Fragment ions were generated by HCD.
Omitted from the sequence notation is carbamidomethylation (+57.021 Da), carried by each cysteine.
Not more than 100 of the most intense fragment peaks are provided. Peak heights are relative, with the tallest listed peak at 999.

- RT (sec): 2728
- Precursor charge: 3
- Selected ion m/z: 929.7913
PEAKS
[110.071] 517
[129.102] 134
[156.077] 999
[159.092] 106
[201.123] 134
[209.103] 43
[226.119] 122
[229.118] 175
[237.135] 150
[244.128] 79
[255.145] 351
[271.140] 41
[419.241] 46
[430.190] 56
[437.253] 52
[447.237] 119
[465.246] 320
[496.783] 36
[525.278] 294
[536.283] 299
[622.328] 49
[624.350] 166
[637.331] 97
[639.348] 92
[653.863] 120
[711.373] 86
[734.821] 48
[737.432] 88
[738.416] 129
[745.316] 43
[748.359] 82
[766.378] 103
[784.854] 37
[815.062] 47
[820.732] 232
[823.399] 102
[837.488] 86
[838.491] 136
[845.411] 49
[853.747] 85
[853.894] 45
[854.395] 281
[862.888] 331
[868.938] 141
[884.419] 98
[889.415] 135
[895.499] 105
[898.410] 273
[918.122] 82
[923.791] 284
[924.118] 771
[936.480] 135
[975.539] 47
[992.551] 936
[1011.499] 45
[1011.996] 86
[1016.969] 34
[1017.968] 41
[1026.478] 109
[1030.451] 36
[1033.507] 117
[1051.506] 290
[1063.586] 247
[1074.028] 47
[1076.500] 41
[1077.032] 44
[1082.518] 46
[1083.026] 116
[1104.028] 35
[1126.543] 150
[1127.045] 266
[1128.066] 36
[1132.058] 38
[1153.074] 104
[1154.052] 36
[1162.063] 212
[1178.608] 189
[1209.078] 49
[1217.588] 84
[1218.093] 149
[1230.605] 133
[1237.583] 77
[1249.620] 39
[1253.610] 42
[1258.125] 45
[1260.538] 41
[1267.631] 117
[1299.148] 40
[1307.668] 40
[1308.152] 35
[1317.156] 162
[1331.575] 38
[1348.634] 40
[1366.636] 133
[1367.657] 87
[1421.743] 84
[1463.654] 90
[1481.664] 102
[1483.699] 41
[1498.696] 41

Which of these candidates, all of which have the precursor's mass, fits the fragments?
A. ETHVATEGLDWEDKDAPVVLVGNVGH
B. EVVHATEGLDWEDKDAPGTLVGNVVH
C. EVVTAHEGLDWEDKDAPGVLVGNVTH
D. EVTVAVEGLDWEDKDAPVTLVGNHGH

EVVHATEGLDWEDKDAPGTLVGNVVH, option B.

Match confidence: secure, 99%
Fragment annotation:
110.071 → imm. H
156.077 → y1
159.092 → imm. W
201.123 → a2
209.103 → int. HA
226.119 → y4-17(2+)
229.118 → b2
237.135 → y2-18
244.128 → int. DK
255.145 → y2
271.140 → int. VGN
437.253 → a4
447.237 → b4-18
465.246 → b4
496.783 → y10(2+)
525.278 → y5
536.283 → b5
624.350 → y6
637.331 → b6
653.863 → y13(2+)
711.373 → y14(2+)
737.432 → y7
748.359 → b7-18
766.378 → b7
820.732 → y23(3+)
823.399 → b8
838.491 → y8
853.894 → b15-18(2+)
862.888 → b15(2+)
868.938 → y16(2+)
889.415 → b16-18(2+)
895.499 → y9
898.410 → b16(2+)
923.791 → p-18(3+)
924.118 → p-17(3+)
936.480 → b9
975.539 → y10-17
992.551 → y10
1011.499 → y19(2+)
1011.996 → y19(2+) 13C
1016.969 → b19-18(2+)
1033.507 → b10-18
1051.506 → b10
1063.586 → y11
1082.518 → b20(2+)
1083.026 → b20(2+) 13C
1126.543 → y21(2+)
1127.045 → y21(2+) 13C
1132.058 → b21(2+)
1153.074 → y22-18(2+)
1162.063 → y22(2+)
1178.608 → y12
1209.078 → b23-17(2+)
1217.588 → b23(2+)
1218.093 → b23(2+) 13C
1230.605 → y23(2+)
1237.583 → b11
1258.125 → b24-18(2+)
1308.152 → b25-17(2+)
1348.634 → b12-18
1366.636 → b12
1421.743 → y14
1463.654 → b13-18
1481.664 → b13